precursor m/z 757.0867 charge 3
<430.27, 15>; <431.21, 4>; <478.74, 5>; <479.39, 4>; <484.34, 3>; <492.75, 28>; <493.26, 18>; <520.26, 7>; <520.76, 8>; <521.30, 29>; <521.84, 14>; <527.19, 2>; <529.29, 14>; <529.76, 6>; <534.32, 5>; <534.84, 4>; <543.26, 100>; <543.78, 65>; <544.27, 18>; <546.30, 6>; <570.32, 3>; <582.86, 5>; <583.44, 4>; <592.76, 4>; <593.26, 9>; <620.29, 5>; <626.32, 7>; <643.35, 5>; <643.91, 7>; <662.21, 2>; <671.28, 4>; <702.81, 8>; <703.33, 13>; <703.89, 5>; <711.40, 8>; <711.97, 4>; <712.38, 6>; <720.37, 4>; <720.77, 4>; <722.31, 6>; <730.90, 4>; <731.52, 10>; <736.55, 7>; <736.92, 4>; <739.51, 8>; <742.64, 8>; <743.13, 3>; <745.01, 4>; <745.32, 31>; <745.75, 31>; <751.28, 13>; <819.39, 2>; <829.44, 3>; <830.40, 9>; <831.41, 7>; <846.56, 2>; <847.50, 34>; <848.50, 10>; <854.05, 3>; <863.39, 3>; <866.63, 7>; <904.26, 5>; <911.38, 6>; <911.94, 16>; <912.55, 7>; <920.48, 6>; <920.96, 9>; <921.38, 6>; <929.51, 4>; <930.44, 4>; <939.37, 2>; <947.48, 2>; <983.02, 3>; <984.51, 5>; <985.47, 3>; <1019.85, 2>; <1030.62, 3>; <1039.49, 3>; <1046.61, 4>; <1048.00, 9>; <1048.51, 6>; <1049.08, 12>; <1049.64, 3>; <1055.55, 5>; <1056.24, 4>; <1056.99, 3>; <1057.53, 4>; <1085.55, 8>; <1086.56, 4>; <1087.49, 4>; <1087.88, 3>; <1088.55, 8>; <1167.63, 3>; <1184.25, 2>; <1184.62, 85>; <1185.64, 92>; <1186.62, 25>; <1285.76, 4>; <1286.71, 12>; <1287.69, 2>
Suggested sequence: (+304.21)-AGLATEHTPGTVTALDAALR
Conf.: confident
Chemical formula: C92[13C]7H166N26[15N]2O32
Calculated mass: 2268.2398 Da
Intensity explained: 35%
Protein match: Enhanced intracellular survival protein (KY5_3702, A0A291QA97)
Residues: 379-398
Taxon: Streptomyces formicae
Neutral mass: 2268.238 Da
Peak identities: 430.27 (y4); 431.21 (y4 isotope); 492.75 (b7 2+); 543.26 (b8 2+); 546.30 (b3); 593.26 (y12 2+); 702.81 (y14-H2O 2+); 751.28 (p-H2O 3+); 830.40 (y8); 847.50 (b6); 848.50 (b6 isotope); 920.96 (b16 2+); 929.51 (y9); 984.51 (b7); 985.47 (b7 isotope); 1030.62 (y10); 1048.00 (b19 2+); 1085.55 (b8); 1086.56 (b8 isotope); 1184.62 (y12); 1285.76 (y13)

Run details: Derived from Streptomyces formicae. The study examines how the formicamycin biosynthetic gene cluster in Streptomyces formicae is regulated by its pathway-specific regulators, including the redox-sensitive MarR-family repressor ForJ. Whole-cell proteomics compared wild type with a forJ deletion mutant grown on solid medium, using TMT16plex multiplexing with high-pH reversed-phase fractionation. Conditions of this sample: material: whole-cell biomass; medium: SFM agar; time: 5 days growth. Cleavage enzyme: trypsin. The spectra come from Orbitrap Eclipse, and fragmentation was by CID. Fragment m/z values are accurate only to about 0.5.